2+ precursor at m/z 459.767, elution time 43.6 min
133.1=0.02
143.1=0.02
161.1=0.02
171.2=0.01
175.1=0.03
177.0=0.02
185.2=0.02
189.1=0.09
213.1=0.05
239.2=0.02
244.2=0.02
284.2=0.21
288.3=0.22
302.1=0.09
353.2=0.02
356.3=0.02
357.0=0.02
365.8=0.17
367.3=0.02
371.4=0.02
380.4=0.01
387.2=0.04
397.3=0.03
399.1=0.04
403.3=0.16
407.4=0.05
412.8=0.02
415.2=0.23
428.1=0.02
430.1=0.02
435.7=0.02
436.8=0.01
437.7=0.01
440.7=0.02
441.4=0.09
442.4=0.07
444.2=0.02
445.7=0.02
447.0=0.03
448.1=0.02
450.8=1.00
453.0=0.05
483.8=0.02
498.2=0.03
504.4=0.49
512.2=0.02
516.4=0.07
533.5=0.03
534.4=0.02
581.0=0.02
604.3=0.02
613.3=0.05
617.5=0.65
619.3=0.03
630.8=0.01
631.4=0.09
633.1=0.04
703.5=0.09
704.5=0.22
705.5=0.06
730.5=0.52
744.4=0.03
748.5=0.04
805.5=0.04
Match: STIITDIR
Confidence: almost certain
Modified residues: none
Chemical formula: C39H71N11O14
Theoretical neutral mass: 917.5182 Da
Bonds covered: 6 of 7
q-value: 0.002
Observed mass: 917.519 Da
Fragment matches: 161.1 (a2), 175.1 (y1), 189.1 (b2), 284.2 (b3-H2O), 288.3 (y2), 302.1 (b3), 365.8 (y6++), 397.3 (b4-H2O), 403.3 (y3), 450.8 (precursor-H2O++), 504.4 (y4), 516.4 (b5), 613.3 (b6-H2O), 617.5 (y5), 631.4 (b6), 730.5 (y6), 744.4 (b7)

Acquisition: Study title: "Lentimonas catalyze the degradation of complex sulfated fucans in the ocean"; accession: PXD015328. Sample details: organism: Lentimonas sp; material: cells; extract: soluble proteins, in-gel tryptic digest. Proteolysis was carried out with trypsin. Tandem mass spectra were obtained on LTQ Orbitrap by means of CID fragmentation. Fragment m/z values are accurate only to about 0.5.